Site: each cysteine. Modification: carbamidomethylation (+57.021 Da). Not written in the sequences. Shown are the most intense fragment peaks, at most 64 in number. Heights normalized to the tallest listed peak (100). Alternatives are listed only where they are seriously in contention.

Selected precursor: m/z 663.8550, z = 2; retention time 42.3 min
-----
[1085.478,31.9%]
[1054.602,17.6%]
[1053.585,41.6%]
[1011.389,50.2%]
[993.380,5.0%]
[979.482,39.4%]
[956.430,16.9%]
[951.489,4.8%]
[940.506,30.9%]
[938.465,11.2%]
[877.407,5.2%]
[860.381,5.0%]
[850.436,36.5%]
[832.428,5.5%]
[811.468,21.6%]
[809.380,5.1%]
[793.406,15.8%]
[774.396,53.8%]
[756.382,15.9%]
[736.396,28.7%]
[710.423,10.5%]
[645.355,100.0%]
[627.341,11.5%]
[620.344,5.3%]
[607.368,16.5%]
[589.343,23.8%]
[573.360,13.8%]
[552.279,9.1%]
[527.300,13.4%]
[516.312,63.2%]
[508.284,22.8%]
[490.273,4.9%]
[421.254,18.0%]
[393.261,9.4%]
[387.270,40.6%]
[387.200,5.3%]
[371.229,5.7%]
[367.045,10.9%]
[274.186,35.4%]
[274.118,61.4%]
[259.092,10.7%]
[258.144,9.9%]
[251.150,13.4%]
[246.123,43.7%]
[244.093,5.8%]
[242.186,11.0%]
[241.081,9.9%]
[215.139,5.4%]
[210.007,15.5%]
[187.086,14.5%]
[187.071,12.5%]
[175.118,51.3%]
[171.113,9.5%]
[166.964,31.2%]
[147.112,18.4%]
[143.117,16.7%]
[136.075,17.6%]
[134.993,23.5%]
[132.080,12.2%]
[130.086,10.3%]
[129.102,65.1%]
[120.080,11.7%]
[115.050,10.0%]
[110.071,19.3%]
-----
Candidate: SWLETHALLEK (99%)
Theoretical neutral mass: 1325.6980 Da | Precursor mass error: -1.9 ppm | Explained intensity: 28% | Backbone bonds with an ion: 8 of 10 | Protein: (E3-independent) E2 ubiquitin-conjugating enzyme (UBE2O, Q9C0C9) | Residues: 1144-1154 | Species: Homo sapiens | Precursor neutral mass: 1325.695 Da | Order taken from the database: A7-L8, L9-E10
Ion assignments: 110.071 -> imm(H) | 129.102 -> y1-H2O | 130.086 -> y1-NH3 | 147.112 -> y1 | 246.123 -> a2 | 258.144 -> y2-H2O | 274.118 -> b2 | 371.229 -> y3-H2O | 387.200 -> b3 | 527.300 -> y9(2+) | 573.360 -> y5 | 620.344 -> y10(2+) | 710.423 -> y6 | 811.468 -> y7 | 938.465 -> b8 | 940.506 -> y8 | 1053.585 -> y9

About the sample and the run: Biological source: Homo sapiens. Fragmented by HCD.